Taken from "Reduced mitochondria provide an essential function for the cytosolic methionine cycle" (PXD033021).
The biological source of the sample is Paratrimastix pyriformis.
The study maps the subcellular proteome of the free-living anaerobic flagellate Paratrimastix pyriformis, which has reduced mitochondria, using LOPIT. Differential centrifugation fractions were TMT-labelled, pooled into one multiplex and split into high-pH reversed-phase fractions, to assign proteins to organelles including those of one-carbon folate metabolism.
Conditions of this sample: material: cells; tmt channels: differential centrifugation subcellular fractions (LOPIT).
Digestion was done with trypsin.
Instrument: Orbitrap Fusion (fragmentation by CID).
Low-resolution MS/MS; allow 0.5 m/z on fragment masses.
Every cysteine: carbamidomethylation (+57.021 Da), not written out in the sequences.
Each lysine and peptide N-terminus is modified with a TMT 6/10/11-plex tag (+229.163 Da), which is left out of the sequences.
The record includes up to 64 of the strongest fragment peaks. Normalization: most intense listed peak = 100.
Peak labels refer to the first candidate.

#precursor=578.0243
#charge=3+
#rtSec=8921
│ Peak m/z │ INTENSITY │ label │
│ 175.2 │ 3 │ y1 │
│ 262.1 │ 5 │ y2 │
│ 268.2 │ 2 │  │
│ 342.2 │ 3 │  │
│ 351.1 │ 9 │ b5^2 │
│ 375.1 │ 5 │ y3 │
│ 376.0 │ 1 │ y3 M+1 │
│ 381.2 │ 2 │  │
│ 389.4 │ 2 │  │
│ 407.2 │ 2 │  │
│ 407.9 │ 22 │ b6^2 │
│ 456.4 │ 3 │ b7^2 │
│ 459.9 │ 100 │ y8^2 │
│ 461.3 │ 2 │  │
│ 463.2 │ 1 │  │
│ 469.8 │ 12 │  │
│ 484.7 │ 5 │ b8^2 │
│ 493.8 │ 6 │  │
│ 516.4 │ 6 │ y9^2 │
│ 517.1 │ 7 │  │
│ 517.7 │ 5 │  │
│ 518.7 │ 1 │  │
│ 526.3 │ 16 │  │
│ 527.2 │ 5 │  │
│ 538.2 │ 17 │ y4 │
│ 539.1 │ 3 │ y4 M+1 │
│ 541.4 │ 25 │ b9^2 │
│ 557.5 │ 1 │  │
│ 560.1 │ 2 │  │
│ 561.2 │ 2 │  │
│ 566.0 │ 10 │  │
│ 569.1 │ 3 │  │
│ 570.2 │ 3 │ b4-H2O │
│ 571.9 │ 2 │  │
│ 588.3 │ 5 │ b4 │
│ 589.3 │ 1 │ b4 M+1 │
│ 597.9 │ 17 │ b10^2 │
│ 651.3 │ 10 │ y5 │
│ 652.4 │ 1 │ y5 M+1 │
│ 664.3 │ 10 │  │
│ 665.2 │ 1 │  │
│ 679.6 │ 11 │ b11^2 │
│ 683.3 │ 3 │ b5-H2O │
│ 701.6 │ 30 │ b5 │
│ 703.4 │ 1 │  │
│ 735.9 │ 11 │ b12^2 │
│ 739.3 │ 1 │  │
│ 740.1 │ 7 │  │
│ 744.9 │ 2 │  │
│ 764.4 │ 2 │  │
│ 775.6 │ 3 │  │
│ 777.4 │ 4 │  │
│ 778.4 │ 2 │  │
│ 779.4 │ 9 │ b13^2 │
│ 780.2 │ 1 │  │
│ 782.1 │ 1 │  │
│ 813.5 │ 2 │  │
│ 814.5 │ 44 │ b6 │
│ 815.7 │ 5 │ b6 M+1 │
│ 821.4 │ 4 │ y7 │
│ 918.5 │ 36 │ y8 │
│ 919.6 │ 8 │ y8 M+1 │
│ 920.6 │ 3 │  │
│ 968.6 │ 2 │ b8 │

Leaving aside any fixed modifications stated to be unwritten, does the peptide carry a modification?
No reportable modification.

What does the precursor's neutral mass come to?
Neutral mass = 3 × (m/z − 1.00728) = 1731.051 Da.

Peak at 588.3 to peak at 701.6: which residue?
Gap 113.3: leucine or isoleucine (L/I), residue mass 113.1.

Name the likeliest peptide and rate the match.
AVSTLLPGLLYISR
How sure: firm, 99%